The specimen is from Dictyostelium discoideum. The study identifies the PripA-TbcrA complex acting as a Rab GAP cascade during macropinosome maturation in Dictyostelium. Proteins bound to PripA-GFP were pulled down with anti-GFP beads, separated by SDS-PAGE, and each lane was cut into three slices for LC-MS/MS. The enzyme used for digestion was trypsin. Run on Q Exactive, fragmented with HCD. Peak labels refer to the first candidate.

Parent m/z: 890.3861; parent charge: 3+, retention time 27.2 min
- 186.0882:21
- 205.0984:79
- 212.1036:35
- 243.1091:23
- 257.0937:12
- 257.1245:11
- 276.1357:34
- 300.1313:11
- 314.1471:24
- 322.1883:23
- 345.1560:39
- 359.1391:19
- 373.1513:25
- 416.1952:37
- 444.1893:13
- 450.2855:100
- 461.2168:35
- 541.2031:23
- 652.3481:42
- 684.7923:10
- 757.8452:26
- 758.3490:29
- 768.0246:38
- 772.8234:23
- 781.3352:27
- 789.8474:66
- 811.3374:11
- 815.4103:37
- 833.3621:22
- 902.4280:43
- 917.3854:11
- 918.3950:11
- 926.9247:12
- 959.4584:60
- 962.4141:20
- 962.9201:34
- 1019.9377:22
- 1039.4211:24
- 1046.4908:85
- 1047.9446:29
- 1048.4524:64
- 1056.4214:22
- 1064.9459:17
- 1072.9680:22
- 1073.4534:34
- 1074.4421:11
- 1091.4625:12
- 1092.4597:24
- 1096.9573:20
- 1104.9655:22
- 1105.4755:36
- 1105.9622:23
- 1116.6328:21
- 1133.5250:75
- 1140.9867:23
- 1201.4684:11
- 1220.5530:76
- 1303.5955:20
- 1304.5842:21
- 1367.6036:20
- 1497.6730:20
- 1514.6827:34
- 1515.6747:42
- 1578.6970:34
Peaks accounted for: internal AN 186.0882; b2 205.0984; internal PN 212.1036; internal GAN 243.1091; internal ANA 257.1245; b3 276.1357; internal NAN 300.1313; internal GANA 314.1471; internal PNM(ox) 359.1391; b4-NH3 373.1513; b5-NH3 444.1893; y3 450.2855; b5 461.2168; y5 652.3481; y14-CH4SO^2 757.8452; y14-CH4SO^2+i 758.3490; y14-NH3^2 781.3352; y14^2 789.8474; y6 815.4103; y15^2 833.3621; y7 902.4280; b10 917.3854; b10+i 918.3950; y8 959.4584; y18^2 962.4141; y18^2+i 962.9201; y20-NH3^2 1039.4211; y9 1046.4908; y20^2 1047.9446; y20^2+i 1048.4524; y21-CH4SO^2 1072.9680; b12-H2O 1073.4534; b12-NH3 1074.4421; b12 1091.4625; y21^2 1104.9655; y21^2+i 1105.4755; y10 1133.5250; y11 1220.5530; y12-CH4SO 1303.5955; y12 1367.6036; y14-CH4SO 1514.6827; y14-CH4SO+i 1515.6747; y14 1578.6970
Proposed sequence: FGANANGNGNSSPNM(ox)SSSGSYSDFRK
Posterior probability: 99%
Other possibilities: none
Modified residues: oxidation on M15
Calculated mass: 2668.1208 Da
Precursor error: +5.9 ppm
Share of listed intensity explained: 77%
From protein: PH domain-containing protein DDB_G0275795 (DDB_G0275795, Q1ZXL0)
Protein positions: 227-252
Stretches of unproven order: F1-G2, N4-A5, G7-N8, G9-N10, P13-N14, S22-D23, F24-K26